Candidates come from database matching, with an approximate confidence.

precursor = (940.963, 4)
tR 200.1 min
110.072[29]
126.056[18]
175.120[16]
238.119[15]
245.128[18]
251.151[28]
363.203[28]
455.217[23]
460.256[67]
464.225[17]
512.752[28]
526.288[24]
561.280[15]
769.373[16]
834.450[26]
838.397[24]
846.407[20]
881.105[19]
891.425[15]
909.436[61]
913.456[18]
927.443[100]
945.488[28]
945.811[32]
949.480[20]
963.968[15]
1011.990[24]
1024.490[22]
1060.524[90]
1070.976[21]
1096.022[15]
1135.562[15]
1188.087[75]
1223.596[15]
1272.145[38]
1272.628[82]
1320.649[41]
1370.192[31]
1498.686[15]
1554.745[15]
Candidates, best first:
1. PLSLDGADSAPPPPAPSAPPPHHSQGFSVDNIMTSLR (90%)
Modified residues: none; Bond coverage: 17 of 36; Protein match: Forkhead box protein C1 (FOXC1, Q12948); Residues: 282-318; Species: Homo sapiens
Peak annotations: 110.07 [imm(H)] | 175.12 [y1] | 363.20 [int(APPP)] | 460.26 [int(PPPPA)] | 526.29 [b5] | 769.37 [b8] | 834.45 [y7] | 838.40 [b9-H2O] | 846.41 [y15^2] | 909.44 [b10-H2O] | 927.44 [b10] | 945.49 [y27^3] | 949.48 [y8] | 1011.99 [y18^2] | 1024.49 [b11] | 1060.52 [y19^2] | 1096.02 [y20^2] | 1135.56 [y10] | 1188.09 [y22^2] | 1223.60 [y23^2] | 1272.15 [y24^2] | 1320.65 [y25^2] | 1554.75 [y14]

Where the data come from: The material is from Homo sapiens. Sample conditions: material: cell line. Digestion was done with trypsin. The spectra were recorded with HCD fragmentation.